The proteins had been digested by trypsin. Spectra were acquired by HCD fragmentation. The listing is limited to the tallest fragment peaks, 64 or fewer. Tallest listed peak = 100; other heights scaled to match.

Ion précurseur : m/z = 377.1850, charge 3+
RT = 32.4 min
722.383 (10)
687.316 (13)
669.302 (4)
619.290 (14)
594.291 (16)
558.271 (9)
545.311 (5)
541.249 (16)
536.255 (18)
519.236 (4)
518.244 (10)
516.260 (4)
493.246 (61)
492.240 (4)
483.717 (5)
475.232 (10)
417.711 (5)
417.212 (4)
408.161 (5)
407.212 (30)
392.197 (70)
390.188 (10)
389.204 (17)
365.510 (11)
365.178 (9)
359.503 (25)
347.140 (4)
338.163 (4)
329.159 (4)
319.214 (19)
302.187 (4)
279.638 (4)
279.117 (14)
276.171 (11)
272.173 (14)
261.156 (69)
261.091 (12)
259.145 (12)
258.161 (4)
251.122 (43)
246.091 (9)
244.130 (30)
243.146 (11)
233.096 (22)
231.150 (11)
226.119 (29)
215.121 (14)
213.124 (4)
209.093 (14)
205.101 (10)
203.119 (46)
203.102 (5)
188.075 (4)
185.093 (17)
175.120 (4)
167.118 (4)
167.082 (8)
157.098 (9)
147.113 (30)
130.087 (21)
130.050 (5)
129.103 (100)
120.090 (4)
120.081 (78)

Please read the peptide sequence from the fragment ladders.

Precursor m/z = 377.1850, charge = 3+, neutral mass = 1128.533 Da.

y series, C-terminal end first, starting from the mass of water plus a proton (19.018):
y1 147.113: +128.095 = K
y2 261.156: +114.043 = N
y3 392.197: +131.041 = M
y4 493.246: +101.049 = T
y5 594.291: +101.045 = T
Subtracting the last y ion from MH+: 535.25 = an unread stretch

b ladder (N-terminus first), start = proton (1.007):
b2 276.171: +275.164 = a gap, perhaps F + K
b3 407.212: +131.041 = M
b4 536.255: +129.043 = E

What the steps support is (275.164 Da)METTMNK; they leave the rest open.

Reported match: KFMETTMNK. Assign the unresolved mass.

- KF: calculated 275.163, observed 275.164
The whole peptide comes to 1128.531 Da, against 1128.533 measured.

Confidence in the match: 0.99
Labelled peaks: Imm-F = 120.08, y(1)-H2O = 129.10, y(1)-NH3 = 130.09, y(1) = 147.11, TT-H2O internal = 185.09, TT internal = 203.10, TM-CO internal = 205.10, TM internal = 233.10, y(2)-H2O = 243.15, y(2)-NH3 = 244.13, MN internal = 246.09, FM-CO internal = 251.12, b(2)-H2O = 258.16, b(2)-NH3 = 259.15, ME internal = 261.09, y(2) = 261.16, b(2) = 276.17, FM internal = 279.12, TMN internal = 347.14, b(3)-H2O = 389.20, b(3)-NH3 = 390.19, y(3) = 392.20, b(3) = 407.21, FME internal = 408.16, y(4)-H2O = 475.23, y(4) = 493.25, b(4)-H2O = 518.24, b(4) = 536.26, y(5) = 594.29, b(5)-H2O = 619.29